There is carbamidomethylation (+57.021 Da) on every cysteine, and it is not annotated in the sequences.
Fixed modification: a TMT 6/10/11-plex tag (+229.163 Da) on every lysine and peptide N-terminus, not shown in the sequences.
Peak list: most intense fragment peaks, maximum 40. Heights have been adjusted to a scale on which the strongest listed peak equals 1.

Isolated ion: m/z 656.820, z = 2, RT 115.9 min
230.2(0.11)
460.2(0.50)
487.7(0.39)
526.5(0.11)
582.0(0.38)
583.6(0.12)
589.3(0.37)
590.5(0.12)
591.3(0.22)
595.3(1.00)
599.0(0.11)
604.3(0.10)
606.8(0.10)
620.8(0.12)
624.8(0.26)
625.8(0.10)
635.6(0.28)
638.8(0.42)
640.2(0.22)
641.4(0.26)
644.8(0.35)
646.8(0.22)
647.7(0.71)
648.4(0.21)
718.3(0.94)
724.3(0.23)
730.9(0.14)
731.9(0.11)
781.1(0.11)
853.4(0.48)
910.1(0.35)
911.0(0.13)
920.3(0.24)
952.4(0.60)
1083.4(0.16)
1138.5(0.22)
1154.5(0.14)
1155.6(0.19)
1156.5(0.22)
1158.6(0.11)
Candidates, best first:
1) YSDEEVWR (confidence 0.98)
Mods: only the fixed ones
Formula: C56[13C]4H86N13[15N]O19
Monoisotopic mass: 1311.6298 Da
Cleavages seen: 6 of 7
Observed mass: 1311.625 Da
Residues whose order the peaks leave open: S2-D3
Fragment assignments: 460.2 y_3, 589.3 y_4, 595.3 b_3, 647.7 precursor-18^2, 718.3 y_5, 724.3 b_4, 853.4 b_5, 920.3 y_7, 952.4 b_6, 1138.5 b_7

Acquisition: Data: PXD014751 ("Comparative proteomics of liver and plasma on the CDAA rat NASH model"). Organism of origin: Rattus norvegicus. Conditions of this sample: strain: Han Wistar (RjHan:WI); time: 12 weeks on diet; diet: CDAA and CSAA animals mixed in one TMT plex. Enzyme: trypsin. Acquired on Orbitrap Fusion Lumos with CID. Fragment tolerance: 0.5 m/z.